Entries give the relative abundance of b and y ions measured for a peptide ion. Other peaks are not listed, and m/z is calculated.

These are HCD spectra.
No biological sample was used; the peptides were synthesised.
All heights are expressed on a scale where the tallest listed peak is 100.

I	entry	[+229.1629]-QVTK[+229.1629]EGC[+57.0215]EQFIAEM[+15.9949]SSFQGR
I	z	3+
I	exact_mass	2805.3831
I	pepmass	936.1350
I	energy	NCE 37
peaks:
1. (759.903,100%) (b_9++)
2. (833.437,68%) (b_10++)
3. (358.229,45%) (b_1)
4. (889.979,33%) (b_11++)
5. (695.874,32%) (b_8++)
6. (925.498,25%) (b_12++)
7. (594.299,18%) (y_5)
8. (681.331,18%) (y_6)
9. (457.297,17%) (b_2)
10. (631.352,16%) (b_7++)
11. (175.119,14%) (y_1)
12. (522.826,14%) (b_5++)
13. (990.019,14%) (b_13++)
14. (458.305,12%) (b_4++)
15. (507.267,12%) (y_4)
16. (120.081,10%) (Imm-F)
17. (232.140,10%) (y_2)
18. (551.337,9%) (b_6++)
19. (558.345,8%) (b_3)
20. (360.199,7%) (y_3)
21. (1028.447,7%) (y_9)
22. (1044.645,3%) (b_5)

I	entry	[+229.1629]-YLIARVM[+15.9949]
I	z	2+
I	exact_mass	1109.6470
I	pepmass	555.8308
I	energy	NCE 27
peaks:
1. (423.774,100%) (b_5++)
2. (473.308,67%) (b_6++)
3. (393.234,51%) (b_1)
4. (718.428,49%) (y_6)
5. (506.318,44%) (b_2)
6. (166.053,38%) (y_1)
7. (265.122,31%) (y_2)
8. (619.402,31%) (b_3)
9. (605.344,30%) (y_5)
10. (690.439,22%) (b_4)
11. (492.260,14%) (y_4)

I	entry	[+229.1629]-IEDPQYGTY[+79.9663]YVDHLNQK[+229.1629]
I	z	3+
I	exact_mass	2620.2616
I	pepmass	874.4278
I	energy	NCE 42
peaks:
1. (587.324,100%) (b_3)
2. (618.377,38%) (y_3)
3. (376.276,36%) (y_1)
4. (812.435,33%) (b_5)
5. (731.461,25%) (y_4)
6. (343.254,20%) (b_1)
7. (472.297,18%) (b_2)
8. (504.334,16%) (y_2)
9. (868.520,11%) (y_5)
10. (975.498,9%) (b_6)
11. (983.547,7%) (y_6)
12. (1032.520,6%) (b_7)
13. (434.764,5%) (y_5++)
14. (684.377,4%) (b_4)
15. (492.277,3%) (y_6++)
16. (1133.568,3%) (b_8)
17. (1082.616,2%) (y_7)
18. (1376.597,2%) (b_9)

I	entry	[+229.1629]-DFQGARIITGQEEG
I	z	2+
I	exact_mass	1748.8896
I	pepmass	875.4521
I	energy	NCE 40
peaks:
1. (345.197,100%) (b_1)
2. (1405.707,40%) (y_13)
3. (620.324,33%) (b_3)
4. (492.266,32%) (b_2)
5. (677.346,30%) (b_4)
6. (748.383,22%) (b_5)
7. (708.893,21%) (b_11++)
8. (509.288,16%) (b_7++)
9. (1130.580,13%) (y_11)
10. (773.415,10%) (b_12++)
11. (565.830,9%) (b_8++)
12. (644.864,9%) (b_10++)
13. (1258.639,9%) (y_12)
14. (616.353,6%) (b_9++)
15. (904.484,6%) (b_6)
16. (837.936,5%) (b_13++)
17. (1002.521,4%) (y_9)
18. (205.082,3%) (y_2)
19. (1073.559,3%) (y_10)

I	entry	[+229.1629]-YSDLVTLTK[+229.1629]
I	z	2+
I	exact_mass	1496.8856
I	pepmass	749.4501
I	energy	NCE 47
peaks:
1. (595.292,100%) (b_3)
2. (708.377,26%) (b_4)
3. (376.276,22%) (y_1)
4. (393.234,17%) (b_1)
5. (477.323,14%) (y_2)
6. (807.445,11%) (b_5)
7. (480.266,8%) (b_2)
8. (691.455,8%) (y_4)
9. (590.407,6%) (y_3)
10. (908.493,4%) (b_6)
11. (790.524,2%) (y_5)
12. (903.608,2%) (y_6)

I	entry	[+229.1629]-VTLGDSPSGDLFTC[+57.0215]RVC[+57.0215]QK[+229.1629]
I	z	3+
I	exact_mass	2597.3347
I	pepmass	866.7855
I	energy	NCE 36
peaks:
1. (720.886,100%) (y_9++)
2. (942.469,91%) (y_14++)
3. (715.419,82%) (b_5)
4. (329.239,55%) (b_1)
5. (1135.559,45%) (y_18++)
6. (1158.584,45%) (b_10)
7. (430.286,36%) (b_2)
8. (802.451,32%) (b_6)
9. (376.276,27%) (y_1)
10. (1028.493,27%) (y_16++)
11. (664.365,23%) (y_3)
12. (898.953,23%) (y_13++)
13. (543.370,18%) (b_3)
14. (763.433,18%) (y_4)
15. (1085.035,18%) (y_17++)
16. (504.334,9%) (y_2)
17. (600.392,9%) (b_4)
18. (999.982,9%) (y_15++)
19. (1271.668,9%) (b_11)
20. (540.286,5%) (y_6++)
21. (918.462,5%) (b_15++)
22. (1180.613,5%) (y_7)
23. (1440.765,5%) (y_9)

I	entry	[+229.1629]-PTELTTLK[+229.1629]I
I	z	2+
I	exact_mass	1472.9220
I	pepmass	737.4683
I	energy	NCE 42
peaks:
1. (557.313,100%) (b_3)
2. (489.360,62%) (y_2)
3. (670.397,54%) (b_4)
4. (771.445,47%) (b_5)
5. (804.539,38%) (y_5)
6. (872.493,36%) (b_6)
7. (703.492,34%) (y_4)
8. (602.444,33%) (y_3)
9. (428.271,27%) (b_2)
10. (985.577,22%) (b_7)
11. (917.623,19%) (y_6)
12. (671.921,17%) (b_8++)
13. (1046.666,7%) (y_7)
14. (1147.714,7%) (y_8)

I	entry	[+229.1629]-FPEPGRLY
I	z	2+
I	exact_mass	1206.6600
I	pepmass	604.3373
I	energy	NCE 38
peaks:
1. (605.341,100%) (y_5)
2. (377.239,50%) (b_1)
3. (603.334,46%) (b_3)
4. (831.436,41%) (y_7)
5. (457.258,23%) (b_6++)
6. (295.165,6%) (y_2)
7. (182.081,5%) (y_1)
8. (757.408,4%) (b_5)
9. (474.291,3%) (b_2)
10. (513.800,2%) (b_7++)
11. (734.383,2%) (y_6)
12. (416.222,1%) (y_7++)
13. (451.266,1%) (y_3)
14. (508.288,1%) (y_4)

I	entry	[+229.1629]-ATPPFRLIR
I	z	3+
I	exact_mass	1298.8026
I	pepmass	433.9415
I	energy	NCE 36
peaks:
1. (402.255,100%) (b_2)
2. (175.119,39%) (y_1)
3. (450.269,29%) (b_6++)
4. (449.785,27%) (y_7++)
5. (301.207,20%) (b_1)
6. (500.309,8%) (y_8++)
7. (506.811,8%) (b_7++)
8. (563.353,8%) (b_8++)
9. (288.203,6%) (y_2)
10. (898.562,5%) (y_7)
11. (743.429,4%) (b_5)
12. (801.509,4%) (y_6)
13. (279.198,2%) (y_4++)
14. (499.308,2%) (b_3)
15. (352.732,1%) (y_5++)

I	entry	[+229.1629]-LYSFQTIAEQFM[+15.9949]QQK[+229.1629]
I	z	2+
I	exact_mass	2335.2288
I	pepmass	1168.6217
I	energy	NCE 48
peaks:
1. (343.254,100%) (b_1)
2. (506.318,55%) (b_2)
3. (593.350,51%) (b_3)
4. (376.276,29%) (y_1)
5. (868.477,29%) (b_5)
6. (740.418,21%) (b_4)
7. (969.524,17%) (b_6)
8. (504.334,15%) (y_2)
9. (632.393,7%) (y_3)
10. (1153.646,4%) (b_8)
11. (1082.608,3%) (b_7)

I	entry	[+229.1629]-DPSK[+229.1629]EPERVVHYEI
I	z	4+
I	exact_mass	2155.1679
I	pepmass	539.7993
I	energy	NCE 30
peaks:
1. (578.330,100%) (b_11+++)
2. (632.684,18%) (b_12+++)
3. (675.698,15%) (b_13+++)
4. (508.295,13%) (b_5++)
5. (532.643,12%) (b_10+++)
6. (345.197,9%) (b_1)
7. (604.667,5%) (y_13+++)
8. (132.102,4%) (y_1)
9. (571.304,4%) (y_9++)
10. (261.145,2%) (y_2)
11. (424.208,1%) (y_3)
12. (443.774,1%) (b_4++)
13. (466.598,1%) (b_8+++)
14. (499.621,1%) (b_9+++)
15. (572.316,1%) (y_12+++)
16. (621.343,1%) (b_7++)
17. (866.991,1%) (b_11++)